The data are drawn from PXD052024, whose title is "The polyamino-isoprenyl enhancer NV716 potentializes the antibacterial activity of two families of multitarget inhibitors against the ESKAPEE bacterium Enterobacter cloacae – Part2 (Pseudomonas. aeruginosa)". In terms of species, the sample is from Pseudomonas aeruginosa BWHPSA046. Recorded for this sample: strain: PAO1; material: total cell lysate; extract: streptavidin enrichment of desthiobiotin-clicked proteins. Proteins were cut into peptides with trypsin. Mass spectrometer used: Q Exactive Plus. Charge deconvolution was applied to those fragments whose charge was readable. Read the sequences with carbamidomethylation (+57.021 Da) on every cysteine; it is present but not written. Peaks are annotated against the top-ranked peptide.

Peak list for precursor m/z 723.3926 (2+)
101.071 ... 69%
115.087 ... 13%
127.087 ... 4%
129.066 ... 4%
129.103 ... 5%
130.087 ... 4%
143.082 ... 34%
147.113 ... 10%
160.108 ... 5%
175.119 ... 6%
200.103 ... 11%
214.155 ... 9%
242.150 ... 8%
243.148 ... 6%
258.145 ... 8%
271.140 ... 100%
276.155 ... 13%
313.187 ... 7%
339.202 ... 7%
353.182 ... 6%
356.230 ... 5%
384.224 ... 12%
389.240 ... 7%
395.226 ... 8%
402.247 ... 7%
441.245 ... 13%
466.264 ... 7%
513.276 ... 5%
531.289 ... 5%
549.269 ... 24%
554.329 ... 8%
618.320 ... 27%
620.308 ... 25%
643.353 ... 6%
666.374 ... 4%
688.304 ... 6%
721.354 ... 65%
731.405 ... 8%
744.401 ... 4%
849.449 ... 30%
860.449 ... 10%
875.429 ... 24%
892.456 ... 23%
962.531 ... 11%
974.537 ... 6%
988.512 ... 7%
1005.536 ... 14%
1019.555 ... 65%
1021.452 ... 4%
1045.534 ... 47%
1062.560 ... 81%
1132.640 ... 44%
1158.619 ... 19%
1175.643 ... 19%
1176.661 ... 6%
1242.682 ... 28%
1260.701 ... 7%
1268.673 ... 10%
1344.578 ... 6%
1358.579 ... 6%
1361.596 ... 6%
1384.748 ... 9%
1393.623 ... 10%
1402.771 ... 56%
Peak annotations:
271.140	b3
1062.560	y9
101.071	imm(Q)
721.354	y6
1045.534	y9-NH3
143.082	b2
620.308	y5
549.269	y4
875.429	y7-NH3
892.456	y7
1175.643	y10
1158.619	y10-NH3
1005.536	y8
276.155	y2
115.087	a2
441.245	b5
384.224	b4
200.103	int(AQ)
147.113	y1
214.155	int(QL-CO)
554.329	b6
242.150	int(QL)
258.145	y2-H2O
389.240	y3
988.512	y8-NH3
313.187	int(AQL)
243.148	a3
643.353	y11-H2O++
356.230	a4
129.103	y1-H2O
130.087	y1-NH3
Candidate: AAQLGLK[+43.0058]TACIEK
Reliability: fairly high, 90%
PTMs: carbamylation on K7 | Chemical formula: C61H108N18O20S | Calculated mass: 1444.7708 Da | Cleavages seen: 11 of 12 | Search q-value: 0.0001 | Protein match: Dihydrolipoyl dehydrogenase (lpdG, Q9I3D1) | Residues: 23-35 | Precursor neutral mass: 1444.771 Da